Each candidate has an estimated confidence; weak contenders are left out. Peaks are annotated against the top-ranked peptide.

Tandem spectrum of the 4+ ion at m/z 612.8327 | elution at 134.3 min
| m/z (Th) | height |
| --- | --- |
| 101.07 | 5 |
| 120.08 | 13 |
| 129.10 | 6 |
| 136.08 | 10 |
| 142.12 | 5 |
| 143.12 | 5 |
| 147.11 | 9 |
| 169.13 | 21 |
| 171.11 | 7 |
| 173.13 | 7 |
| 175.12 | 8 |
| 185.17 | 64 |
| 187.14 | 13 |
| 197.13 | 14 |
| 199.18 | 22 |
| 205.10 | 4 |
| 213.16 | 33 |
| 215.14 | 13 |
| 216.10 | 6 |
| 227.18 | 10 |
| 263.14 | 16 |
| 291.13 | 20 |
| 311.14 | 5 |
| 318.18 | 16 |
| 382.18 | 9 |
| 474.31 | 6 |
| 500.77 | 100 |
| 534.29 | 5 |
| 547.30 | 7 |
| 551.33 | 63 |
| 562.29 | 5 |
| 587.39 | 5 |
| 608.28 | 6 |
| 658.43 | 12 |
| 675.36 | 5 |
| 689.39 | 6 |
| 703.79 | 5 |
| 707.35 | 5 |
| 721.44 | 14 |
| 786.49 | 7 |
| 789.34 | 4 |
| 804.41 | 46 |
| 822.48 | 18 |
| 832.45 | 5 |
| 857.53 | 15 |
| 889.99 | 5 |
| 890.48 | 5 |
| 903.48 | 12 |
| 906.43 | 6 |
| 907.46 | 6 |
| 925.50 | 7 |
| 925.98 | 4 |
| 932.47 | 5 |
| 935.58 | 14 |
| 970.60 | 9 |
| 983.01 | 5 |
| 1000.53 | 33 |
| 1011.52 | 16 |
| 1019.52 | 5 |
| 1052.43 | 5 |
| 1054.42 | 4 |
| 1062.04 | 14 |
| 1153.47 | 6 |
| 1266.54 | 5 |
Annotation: y1 (147.11), y4 (474.31), y5 (587.39), y6 (658.43), y7 (786.49), y8 (857.53), y9 (970.60), y15++ (832.45), y16++ (889.99), y17++ (925.50), y18++ (983.01), y19++ (1011.52), y20++ (1062.04), b2 (213.16), y1-H2O (129.10), a2 (185.17), imm. Q (101.07)
Matches:
  IVITGDADVDHDQVLAQAIK(+57.02)AAK | moderate
Precursor neutral mass: 2447.302 Da

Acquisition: The sample: organism: Gallus gallus; fraction: high-pH fraction 7. Proteolysis: trypsin. Fragmentation: HCD; instrument: Q Exactive.